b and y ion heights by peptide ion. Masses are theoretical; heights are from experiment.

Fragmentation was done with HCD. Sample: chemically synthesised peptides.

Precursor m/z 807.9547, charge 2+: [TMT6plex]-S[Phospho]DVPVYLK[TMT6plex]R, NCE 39
<pre>
175.119;74 y1
397.169;10 b1
502.826;42 y6(2+)
512.195;34 b2
532.377;16 y2
552.361;84 y7(2+)
611.264;11 b3
645.461;10 y3
808.524;17 y4
907.593;6 y5
1004.645;90 y6
1103.714;100 y7
1218.741;9 y8
</pre>

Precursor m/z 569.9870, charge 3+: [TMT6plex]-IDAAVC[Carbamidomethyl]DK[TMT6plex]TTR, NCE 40
<pre>
175.119;73 y1
276.167;10 y2
343.254;27 b1
367.740;73 y4(2+)
377.214;9 y3
425.253;8 y5(2+)
458.281;78 b2
505.269;3 y6(2+)
529.318;54 b3
554.803;4 y7(2+)
590.321;10 y8(2+)
600.355;100 b4
625.840;40 y9(2+)
666.373;11 b8(2+)
683.353;22 y10(2+)
699.424;34 b5
716.897;5 b9(2+)
767.421;16 b10(2+)
849.499;5 y5
859.455;4 b6
974.481;32 b7
1009.530;15 y6
1108.598;10 y7
1179.635;6 y8
1250.672;4 y9
1365.699;6 y10
</pre>

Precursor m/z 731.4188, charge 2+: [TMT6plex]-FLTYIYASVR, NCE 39
<pre>
175.119;100 y1
274.187;10 y2
361.219;11 y3
377.239;99 b1
432.257;14 y4
490.323;41 b2
591.370;45 b3
595.320;17 y5
708.404;20 y6
754.434;84 b4
867.518;84 b5
871.467;27 y7
972.515;45 y8
1030.581;25 b6
1085.599;51 y9
1101.618;10 b7
1188.650;7 b8
1287.719;5 b9
</pre>

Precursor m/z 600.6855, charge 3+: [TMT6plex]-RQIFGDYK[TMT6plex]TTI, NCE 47
<pre>
132.102;18 y1
193.639;17 b1(2+)
233.150;14 y2
257.669;25 b2(2+)
314.211;11 b3(2+)
386.271;52 b1
387.745;9 b4(2+)
416.256;9 b5(2+)
473.769;100 b6(2+)
514.330;11 b2
555.301;4 b7(2+)
627.414;4 b3
691.455;7 y4
831.504;4 b5
854.518;4 y5
946.531;49 b6
1026.567;3 y7
1109.594;9 b7
</pre>

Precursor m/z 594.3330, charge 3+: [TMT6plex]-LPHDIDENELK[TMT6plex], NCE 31
<pre>
289.187;15 b3(2+)
343.254;12 b1
346.700;100 b4(2+)
376.276;54 y1
403.242;15 b5(2+)
440.307;8 b2
460.756;58 b6(2+)
489.360;42 y2
525.277;28 b7(2+)
577.366;10 b3
582.298;24 b8(2+)
618.402;22 y3
646.820;30 b9(2+)
692.393;12 b4
732.445;19 y4
805.477;5 b5
861.488;11 y5
920.504;4 b6
976.515;16 y6
1089.599;2 y7
</pre>